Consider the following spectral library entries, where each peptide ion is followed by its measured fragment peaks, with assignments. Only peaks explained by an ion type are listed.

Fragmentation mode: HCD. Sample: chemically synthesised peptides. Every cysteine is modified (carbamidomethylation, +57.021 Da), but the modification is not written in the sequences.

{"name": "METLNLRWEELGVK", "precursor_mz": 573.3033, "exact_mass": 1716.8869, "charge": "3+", "mass_to_charge": [104.053, 129.103, 147.113, 233.096, 261.091, 362.138, 416.287, 508.780, 565.323, 567.300, 567.633, 622.344, 678.886, 720.403, 720.904, 729.410, 784.927, 793.931], "int": [1, 2, 2, 18, 20, 3, 2, 1, 2, 17, 22, 8, 12, 2, 2, 100, 10, 55], "label": ["imm(M)", "y1-H2O", "y1", "a2", "b2", "b3", "y4", "y8^2", "y9^2", "p-H2O^3", "p-NH3^3", "y10^2", "y11^2", "y12-H2O^2", "y12-NH3^2", "y12^2", "y13-H2O^2", "y13^2"]}
Confidence: 0.99